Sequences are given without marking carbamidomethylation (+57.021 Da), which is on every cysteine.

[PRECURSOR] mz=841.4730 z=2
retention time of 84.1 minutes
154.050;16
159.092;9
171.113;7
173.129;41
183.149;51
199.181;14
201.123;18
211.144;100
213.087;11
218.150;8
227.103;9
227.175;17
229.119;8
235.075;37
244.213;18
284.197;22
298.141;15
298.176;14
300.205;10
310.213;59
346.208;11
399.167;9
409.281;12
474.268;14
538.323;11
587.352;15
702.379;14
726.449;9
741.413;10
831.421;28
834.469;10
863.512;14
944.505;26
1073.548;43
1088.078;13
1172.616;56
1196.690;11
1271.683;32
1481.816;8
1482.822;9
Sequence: SIPLVVELEDIQQAK
Match confidence: very high
Calculated monoisotopic mass: 1680.9298 Da | Mass error: +1.0 ppm | Intensity explained: 70% | Backbone bonds with an ion: 12 of 14 | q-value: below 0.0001 | Protein match: Rho guanine nucleotide exchange factor, putative (EHI_081280, C4M5B3) | Species: Entamoeba histolytica | Stretches of unproven order: S1-I2, A14-K15
Marked peaks:
mz,ion
173.129,a2
183.149,internal IP-CO
201.123,b2
211.144,internal IP
218.150,y2
229.119,internal VE
298.176,b3
310.213,internal PLV
346.208,y3
409.281,internal PLVV
474.268,y4
538.323,internal PLVVE
587.352,y5
702.379,y6
741.413,y13++
831.421,y7
944.505,y8
1073.548,y9
1172.616,y10
1271.683,y11
1481.816,y13
1482.822,y13 13C

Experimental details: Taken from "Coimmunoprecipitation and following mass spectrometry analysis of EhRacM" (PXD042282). In terms of species, the sample is from Entamoeba histolytica HM-1:IMSS. Experimental condition: strain: HM-1:IMSS; material: trophozoites; genotype: HA-EhRacM overexpression; treatment: DSP crosslinking; medium: BIS medium; extract: anti-HA co-immunoprecipitation eluate. Enzyme used for proteolysis: trypsin. Mass spectrometer: Orbitrap Fusion Lumos.